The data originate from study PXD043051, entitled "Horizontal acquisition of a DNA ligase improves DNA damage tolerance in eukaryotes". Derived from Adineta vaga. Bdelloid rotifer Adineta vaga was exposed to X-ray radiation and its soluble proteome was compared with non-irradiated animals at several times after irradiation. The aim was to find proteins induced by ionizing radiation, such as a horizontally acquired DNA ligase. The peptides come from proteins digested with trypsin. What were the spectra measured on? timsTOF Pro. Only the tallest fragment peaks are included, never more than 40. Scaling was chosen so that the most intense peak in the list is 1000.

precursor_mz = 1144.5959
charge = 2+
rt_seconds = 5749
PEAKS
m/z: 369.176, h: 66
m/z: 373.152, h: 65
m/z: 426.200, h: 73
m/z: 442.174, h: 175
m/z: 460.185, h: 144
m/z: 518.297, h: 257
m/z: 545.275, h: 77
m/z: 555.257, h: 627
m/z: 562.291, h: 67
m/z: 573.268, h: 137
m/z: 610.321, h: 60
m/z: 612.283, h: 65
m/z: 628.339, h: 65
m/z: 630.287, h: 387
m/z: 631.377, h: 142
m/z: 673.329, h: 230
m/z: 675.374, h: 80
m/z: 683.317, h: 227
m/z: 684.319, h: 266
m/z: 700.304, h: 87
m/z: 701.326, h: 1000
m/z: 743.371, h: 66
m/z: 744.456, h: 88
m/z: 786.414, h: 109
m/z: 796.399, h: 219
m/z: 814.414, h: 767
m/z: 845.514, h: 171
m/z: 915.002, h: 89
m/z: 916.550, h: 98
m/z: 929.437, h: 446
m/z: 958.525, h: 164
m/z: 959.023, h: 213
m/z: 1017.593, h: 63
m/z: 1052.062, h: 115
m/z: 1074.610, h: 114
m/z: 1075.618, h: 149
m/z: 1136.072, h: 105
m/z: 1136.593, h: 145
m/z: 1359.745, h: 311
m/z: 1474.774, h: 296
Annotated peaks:
ion	m/z
y4	518.297
y5 +L	631.377
y6 +L	744.456
y7 +T	845.514
y8 +A	916.550
y9 +T	1017.593
y10 +G	1074.610
y13 +PTS	1359.745
y14 +D	1474.774
y18(2+)	915.002
y19(2+) +S	958.525
b3 +DAW	373.152
b4 +S	460.185
b5 +L	573.268
b6 +G	630.287
b7 +A	701.326
b8 +L	814.414
b9 +D	929.437
b4-H2O	442.174
b5-H2O	555.257
b6-H2O	612.283
b7-H2O	683.317
b8-H2O	796.399
a5	545.275
a7	673.329
a8	786.414
prec-NH3(2+)	1136.072
y19(2+) isotope	959.023
y10 isotope	1075.618
Candidate: DAWSLGALDPTSGTATLLEITR (firm)
Elemental formula: C100H162N26O35; Precursor mass error: +3.3 ppm; Intensity explained: 86%; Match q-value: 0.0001; Precursor neutral mass: 2287.177 Da